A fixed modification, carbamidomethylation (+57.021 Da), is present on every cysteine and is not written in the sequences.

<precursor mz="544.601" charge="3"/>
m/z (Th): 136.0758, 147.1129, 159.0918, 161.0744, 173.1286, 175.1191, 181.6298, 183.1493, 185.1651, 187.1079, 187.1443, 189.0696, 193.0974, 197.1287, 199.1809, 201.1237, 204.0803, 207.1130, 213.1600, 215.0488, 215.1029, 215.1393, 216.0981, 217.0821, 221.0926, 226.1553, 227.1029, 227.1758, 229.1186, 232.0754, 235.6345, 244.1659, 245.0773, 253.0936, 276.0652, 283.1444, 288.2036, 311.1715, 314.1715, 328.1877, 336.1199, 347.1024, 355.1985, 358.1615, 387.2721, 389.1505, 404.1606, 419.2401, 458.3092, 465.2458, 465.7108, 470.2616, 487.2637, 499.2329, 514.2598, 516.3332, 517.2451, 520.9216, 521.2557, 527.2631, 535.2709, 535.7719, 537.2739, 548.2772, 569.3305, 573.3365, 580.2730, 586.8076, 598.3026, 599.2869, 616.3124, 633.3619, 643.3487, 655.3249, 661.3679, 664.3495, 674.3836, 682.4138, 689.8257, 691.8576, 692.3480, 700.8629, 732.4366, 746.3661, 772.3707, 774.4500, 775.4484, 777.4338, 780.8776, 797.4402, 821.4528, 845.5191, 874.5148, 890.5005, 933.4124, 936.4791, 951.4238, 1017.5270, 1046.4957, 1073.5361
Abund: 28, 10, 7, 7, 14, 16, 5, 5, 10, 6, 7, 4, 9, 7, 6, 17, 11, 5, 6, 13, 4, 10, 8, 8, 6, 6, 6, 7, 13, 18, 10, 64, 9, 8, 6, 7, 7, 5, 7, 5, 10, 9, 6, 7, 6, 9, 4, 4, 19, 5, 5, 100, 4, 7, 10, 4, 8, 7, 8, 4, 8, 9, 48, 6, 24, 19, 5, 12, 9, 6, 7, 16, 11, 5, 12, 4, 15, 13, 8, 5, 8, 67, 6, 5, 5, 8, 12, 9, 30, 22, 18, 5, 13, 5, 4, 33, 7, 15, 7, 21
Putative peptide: ACDLVHDFTDAVIR, confident, 99%
Modified residues: only the fixed ones
Molecular formula: C70H110N20O23S
Calculated monoisotopic mass: 1630.7773 Da
Cleavages seen: 13 of 13
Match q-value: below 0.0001
Residues the ladder does not order: none
Marked peaks: 175.1191 y1, 204.0803 a2, 232.0754 b2, 288.2036 y2, 328.1877 internal DLV, 347.1024 b3, 387.2721 y3, 389.1505 internal CDL, 458.3092 y4, 465.2458 internal DLVH, 499.2329 internal VHDF, 520.9216 y13+++, 521.2557 y13+++ iso1, 537.2739 y9++, 573.3365 y5, 586.8076 y10++, 643.3487 y11++, 674.3836 y6, 691.8576 y12-H2O++, 692.3480 y12-NH3++, 700.8629 y12++, 772.3707 y13-NH3++, 780.8776 y13++, 821.4528 y7, 936.4791 y8, 1073.5361 y9
Probable co-eluting peptide: GMNTLVGYDLVPEPK (3+, m/z 544.95): 147.1129 y1, 189.0696 b2, 244.1659 y2, 404.1606 b4, 470.2616 y4, 517.2451 b5, 569.3305 y5, 616.3124 b6, 682.4138 y6, 797.4402 y7, 951.4238 b9, 1017.5270 y9

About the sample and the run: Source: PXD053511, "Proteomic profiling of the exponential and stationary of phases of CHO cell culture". The sample is from Cricetulus griseus. Sample details: strain: CHO-K1GS (non-antibody producing); material: cell pellet; medium: CD FortiCHO with 4 mM L-glutamine; treatment: cycloheximide before harvest; dose: 100 µg/ml for 5 min; time: 96 h (exponential phase). Protein cleavage by trypsin. The measurements used Orbitrap Eclipse as the mass spectrometer and HCD for fragmentation.